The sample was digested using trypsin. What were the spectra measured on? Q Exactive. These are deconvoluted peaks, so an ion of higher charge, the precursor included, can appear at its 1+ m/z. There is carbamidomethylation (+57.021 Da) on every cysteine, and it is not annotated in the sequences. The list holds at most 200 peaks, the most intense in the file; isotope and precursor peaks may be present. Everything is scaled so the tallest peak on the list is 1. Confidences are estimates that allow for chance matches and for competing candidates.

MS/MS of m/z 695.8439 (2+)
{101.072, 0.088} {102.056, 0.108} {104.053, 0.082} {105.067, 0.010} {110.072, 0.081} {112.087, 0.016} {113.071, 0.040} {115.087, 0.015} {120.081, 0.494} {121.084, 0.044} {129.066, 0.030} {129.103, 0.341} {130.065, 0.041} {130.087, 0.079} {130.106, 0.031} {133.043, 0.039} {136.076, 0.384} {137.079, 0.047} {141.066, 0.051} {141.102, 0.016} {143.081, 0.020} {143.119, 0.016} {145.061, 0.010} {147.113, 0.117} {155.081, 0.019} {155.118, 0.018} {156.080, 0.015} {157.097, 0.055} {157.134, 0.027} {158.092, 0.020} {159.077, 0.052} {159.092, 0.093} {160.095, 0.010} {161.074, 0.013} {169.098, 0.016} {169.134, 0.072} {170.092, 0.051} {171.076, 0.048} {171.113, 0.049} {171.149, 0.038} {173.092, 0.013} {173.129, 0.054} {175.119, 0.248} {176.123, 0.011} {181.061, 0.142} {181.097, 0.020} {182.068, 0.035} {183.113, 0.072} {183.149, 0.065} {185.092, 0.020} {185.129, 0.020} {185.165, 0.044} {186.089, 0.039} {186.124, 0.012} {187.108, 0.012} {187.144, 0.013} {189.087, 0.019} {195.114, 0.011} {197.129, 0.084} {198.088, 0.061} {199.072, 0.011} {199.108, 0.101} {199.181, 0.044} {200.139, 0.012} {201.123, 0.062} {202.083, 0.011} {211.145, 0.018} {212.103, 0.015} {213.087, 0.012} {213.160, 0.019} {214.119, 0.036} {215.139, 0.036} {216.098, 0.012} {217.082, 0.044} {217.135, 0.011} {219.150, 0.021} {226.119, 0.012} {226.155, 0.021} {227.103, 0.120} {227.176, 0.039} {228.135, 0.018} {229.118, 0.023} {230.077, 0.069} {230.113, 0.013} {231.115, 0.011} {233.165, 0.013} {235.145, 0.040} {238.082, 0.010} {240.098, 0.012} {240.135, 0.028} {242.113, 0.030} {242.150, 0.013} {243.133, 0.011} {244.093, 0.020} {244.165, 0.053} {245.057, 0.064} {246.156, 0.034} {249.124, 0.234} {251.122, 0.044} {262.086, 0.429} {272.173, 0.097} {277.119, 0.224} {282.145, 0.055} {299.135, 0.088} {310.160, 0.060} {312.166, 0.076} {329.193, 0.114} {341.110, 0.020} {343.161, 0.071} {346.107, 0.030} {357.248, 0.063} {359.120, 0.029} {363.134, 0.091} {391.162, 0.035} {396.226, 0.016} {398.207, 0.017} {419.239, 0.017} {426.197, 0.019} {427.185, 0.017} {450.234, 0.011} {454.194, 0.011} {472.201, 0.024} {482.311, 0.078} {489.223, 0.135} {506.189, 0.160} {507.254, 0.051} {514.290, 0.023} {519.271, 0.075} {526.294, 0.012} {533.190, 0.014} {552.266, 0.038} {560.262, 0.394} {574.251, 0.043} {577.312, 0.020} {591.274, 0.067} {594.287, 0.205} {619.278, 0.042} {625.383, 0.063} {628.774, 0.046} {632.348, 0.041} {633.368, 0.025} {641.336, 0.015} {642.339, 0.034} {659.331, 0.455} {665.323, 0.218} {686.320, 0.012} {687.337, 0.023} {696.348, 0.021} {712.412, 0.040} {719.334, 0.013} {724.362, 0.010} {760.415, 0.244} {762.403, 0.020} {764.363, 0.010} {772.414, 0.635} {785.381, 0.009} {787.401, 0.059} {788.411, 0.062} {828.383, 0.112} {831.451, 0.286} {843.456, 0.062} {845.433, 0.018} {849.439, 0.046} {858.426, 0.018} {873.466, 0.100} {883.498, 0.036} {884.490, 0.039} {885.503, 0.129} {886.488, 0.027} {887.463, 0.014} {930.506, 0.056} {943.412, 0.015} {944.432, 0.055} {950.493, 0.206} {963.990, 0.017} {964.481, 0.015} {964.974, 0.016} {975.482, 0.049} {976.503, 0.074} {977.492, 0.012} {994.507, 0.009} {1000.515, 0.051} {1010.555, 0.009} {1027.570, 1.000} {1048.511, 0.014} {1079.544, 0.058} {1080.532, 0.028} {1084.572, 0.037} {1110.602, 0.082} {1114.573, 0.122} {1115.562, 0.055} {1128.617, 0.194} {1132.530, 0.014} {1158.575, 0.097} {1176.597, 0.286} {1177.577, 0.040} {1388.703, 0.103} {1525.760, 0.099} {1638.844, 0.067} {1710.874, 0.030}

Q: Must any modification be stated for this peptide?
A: No, none.

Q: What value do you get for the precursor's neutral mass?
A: Result 1389.673 Da; calc: (m/z − 1.00728) × 2.

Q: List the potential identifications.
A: FENDILVACPGR, very high

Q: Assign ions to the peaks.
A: y1 = 175.12, y3 = 329.19, y4 = 489.22, y5 = 560.26, y6 = 659.33, y7 = 772.41, y8 = 885.50, y10 = 1114.57, b2 = 277.12, b3 = 391.16, b4 = 506.19, b5 = 619.28, y1-NH3 = 158.09, y3-NH3 = 312.17, y4-NH3 = 472.20, a2 = 249.12, a5 = 591.27, parent-NH3(2+) = 687.34, internal-END-H2O = 341.11, internal-NDI = 343.16, internal-END = 359.12, imm. E = 102.06, imm. R-NH3 = 112.09, imm. F = 120.08, imm. C(cam) = 133.04, imm. F+i = 121.08, y1+i = 176.12